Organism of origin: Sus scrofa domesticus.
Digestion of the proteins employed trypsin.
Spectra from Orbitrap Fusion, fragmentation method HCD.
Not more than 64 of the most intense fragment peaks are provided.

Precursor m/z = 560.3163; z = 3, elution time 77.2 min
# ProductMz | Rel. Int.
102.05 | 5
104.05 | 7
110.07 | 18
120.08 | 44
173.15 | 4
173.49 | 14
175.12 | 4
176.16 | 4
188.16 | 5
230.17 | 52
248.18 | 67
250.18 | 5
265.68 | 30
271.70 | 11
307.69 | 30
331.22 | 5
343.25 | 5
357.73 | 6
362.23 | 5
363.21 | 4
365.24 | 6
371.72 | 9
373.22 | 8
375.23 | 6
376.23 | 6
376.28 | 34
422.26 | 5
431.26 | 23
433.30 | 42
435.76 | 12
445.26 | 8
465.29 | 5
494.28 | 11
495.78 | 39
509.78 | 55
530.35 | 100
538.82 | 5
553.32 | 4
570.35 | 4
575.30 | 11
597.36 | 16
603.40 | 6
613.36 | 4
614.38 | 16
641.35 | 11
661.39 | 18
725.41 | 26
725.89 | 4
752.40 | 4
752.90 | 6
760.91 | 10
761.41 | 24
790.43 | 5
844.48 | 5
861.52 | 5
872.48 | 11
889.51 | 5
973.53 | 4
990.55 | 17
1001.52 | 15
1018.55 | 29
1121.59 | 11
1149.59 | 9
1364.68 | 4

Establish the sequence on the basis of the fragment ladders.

A precursor at m/z 560.3163 with charge 3+ means a neutral mass of 1677.927 Da.

The y ions, taken from the C-terminus, build up from water plus a proton (19.018):
y1 376.28: +357.26 = K(+229.16)
y2 433.30: +57.02 = G
y3 530.35: +97.05 = P
y4 661.39: +131.04 = M
y5 790.43: +129.04 = E
From the last y ion to the intact peptide (MH+): 888.50 = a gap (residues unknown)

b series, N-terminal end first, starting from the mass of a proton (1.007):
b1 343.25: +342.24 = L/I with the terminal +229.16
b3 614.38: +271.13 = a mass that would fit D + R
b5 889.51: +275.13 = a mass that would fit F + Q
b6 1018.55: +129.04 = E
b7 1149.59: +131.04 = M
Last b ion to MH+ minus water: 511.33 = a gap (residues unknown)

These steps get as far as [TMT6plex]-L<271.13><275.13>EMPGK[TMT6plex], leaving the gaps open. Each L may be isoleucine.

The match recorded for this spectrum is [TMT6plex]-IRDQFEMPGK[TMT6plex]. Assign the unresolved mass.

271.13 = RD (calculated 271.128)
275.13 = QF (calculated 275.127)
The peptide's calculated mass is 1677.928 Da.

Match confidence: 0.99
Fragment ions: y1 +K[TMT6plex] 376.28; y2 +G 433.30; y3 +P 530.35; y3(2+) 265.68; y4 +M 661.39; y5 +E 790.43; b1 +[TMT6plex]-I 343.25; b2(2+) +R 250.18; b3 +D 614.38; b3(2+) 307.69; b4(2+) +Q 371.72; b5 +F 889.51; b5(2+) 445.26; b6 +E 1018.55; b6(2+) 509.78; b7 +M 1149.59; b7(2+) 575.30; b3-17 597.36; b4-17 725.41; b4-17(2+) 363.21; b5-17 872.48; b6-17 1001.52; a5 861.52; a6 990.55; a7 1121.59; imm E 102.05; imm M 104.05; imm F 120.08; cleaved tag 230.17